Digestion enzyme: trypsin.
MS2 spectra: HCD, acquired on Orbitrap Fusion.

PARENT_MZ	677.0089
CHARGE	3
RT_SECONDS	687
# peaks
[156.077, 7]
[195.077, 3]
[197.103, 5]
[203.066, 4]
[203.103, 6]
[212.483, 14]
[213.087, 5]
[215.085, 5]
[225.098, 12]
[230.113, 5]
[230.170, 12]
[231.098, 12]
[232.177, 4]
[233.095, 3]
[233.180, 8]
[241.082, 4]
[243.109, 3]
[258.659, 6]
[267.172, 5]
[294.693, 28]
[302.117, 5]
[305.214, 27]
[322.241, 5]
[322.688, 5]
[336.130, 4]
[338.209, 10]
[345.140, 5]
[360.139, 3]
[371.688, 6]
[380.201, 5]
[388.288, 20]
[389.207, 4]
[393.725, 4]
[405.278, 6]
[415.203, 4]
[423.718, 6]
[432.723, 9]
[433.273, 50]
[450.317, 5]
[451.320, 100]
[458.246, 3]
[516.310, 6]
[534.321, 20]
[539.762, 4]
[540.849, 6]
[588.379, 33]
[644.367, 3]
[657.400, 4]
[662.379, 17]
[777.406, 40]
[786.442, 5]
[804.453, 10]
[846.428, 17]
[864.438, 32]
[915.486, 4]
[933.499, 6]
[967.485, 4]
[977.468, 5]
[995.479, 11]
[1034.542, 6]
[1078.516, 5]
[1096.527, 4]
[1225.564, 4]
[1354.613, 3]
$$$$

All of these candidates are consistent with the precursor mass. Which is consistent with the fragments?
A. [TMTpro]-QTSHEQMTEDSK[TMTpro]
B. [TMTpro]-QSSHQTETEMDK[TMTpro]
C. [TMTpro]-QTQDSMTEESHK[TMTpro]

[TMTpro]-QTQDSMTEESHK[TMTpro], labeled C. Matches among the b and y ions: 3 for A, 2 for B and 16 for C.

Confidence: 99%
Peak labels: y1 = 451.320 | y2 = 588.379 | y2^2+ = 294.693 | y3^2+ = 338.209 | y4 = 804.453 | y5 = 933.499 | y6 = 1034.542 | b1 = 433.273 | b2 = 534.321 | b3 = 662.379 | b4 = 777.406 | b5 = 864.438 | b6 = 995.479 | b7 = 1096.527 | b8 = 1225.564 | b9 = 1354.613 | y3-H2O = 657.400 | y4-H2O = 786.442 | y4-H2O^2+ = 393.725 | y5-H2O = 915.486 | y5-H2O^2+ = 458.246 | b2-H2O = 516.310 | b3-H2O = 644.367 | b5-H2O = 846.428 | b6-H2O = 977.468 | b7-H2O = 1078.516 | a1 = 405.278 | a6 = 967.485 | internal SH-CO = 197.103 | internal DS = 203.066 | internal TE-CO = 203.103 | internal TE-H2O = 213.087 | internal MT-H2O = 215.085 | internal SH = 225.098 | internal TQ = 230.113 | internal TE = 231.098 | internal MT = 233.095 | internal TQD = 345.140 | internal TEE = 360.139 | tag ion = 305.214